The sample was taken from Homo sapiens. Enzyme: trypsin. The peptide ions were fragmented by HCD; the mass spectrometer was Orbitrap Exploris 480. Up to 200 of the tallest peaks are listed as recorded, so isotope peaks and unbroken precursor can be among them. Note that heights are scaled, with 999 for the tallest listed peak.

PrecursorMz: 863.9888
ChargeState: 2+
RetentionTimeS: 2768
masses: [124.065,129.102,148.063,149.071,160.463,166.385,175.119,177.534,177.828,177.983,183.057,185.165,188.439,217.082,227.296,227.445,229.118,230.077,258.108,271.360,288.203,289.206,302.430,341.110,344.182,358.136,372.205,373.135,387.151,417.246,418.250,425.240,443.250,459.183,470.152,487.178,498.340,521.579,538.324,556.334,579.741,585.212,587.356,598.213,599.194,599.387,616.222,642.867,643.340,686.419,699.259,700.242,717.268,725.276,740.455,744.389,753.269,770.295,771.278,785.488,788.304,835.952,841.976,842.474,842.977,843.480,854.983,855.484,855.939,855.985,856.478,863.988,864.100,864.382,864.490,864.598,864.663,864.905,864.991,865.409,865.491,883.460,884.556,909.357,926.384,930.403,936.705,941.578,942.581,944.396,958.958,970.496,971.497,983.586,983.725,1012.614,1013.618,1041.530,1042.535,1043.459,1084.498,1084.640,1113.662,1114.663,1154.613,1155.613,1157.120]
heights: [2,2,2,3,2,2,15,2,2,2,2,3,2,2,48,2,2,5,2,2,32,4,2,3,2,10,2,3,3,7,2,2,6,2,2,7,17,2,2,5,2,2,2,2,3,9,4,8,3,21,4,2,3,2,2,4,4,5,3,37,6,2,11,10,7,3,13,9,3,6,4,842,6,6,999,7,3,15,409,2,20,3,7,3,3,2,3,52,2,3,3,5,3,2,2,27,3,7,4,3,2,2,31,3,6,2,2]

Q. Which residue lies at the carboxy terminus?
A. The residue is arginine (R).

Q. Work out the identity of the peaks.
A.
175.119 → y1
288.203 → y2
417.246 → y3
643.340 → y5
744.389 → y6
642.867 → y11++
443.250 → b4
556.334 → b5
740.455 → b7
983.586 → b9
1084.640 → b10
883.460 → y7-NH3
970.496 → y8-NH3
1041.530 → y9-NH3
1154.613 → y10-NH3
425.240 → b4-H2O
538.324 → b5-H2O
185.165 → a2
854.983 → precursor-H2O++
863.988 → precursor++
344.182 → internal LTE
289.206 → y2 isotope
418.250 → y3 isotope
855.484 → precursor-H2O++ isotope
855.985 → precursor-H2O++ 2nd isotope
864.490 → precursor++ isotope
971.497 → y8-NH3 isotope
1042.535 → y9-NH3 isotope
1155.613 → y10-NH3 isotope

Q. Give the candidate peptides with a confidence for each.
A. {"VLTEIIASRTPEELR": 0.99}

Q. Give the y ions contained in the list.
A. y1, y2, y3, y5, y6 and y11.

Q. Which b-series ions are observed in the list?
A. b4, b5, b7, b9 and b10.

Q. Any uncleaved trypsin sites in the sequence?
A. Number missed: 1, directly after R9.

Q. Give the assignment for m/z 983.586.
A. m/z 983.586 is assigned as b9, that is, the first 9 residues (VLTEIIASR), charge 1+.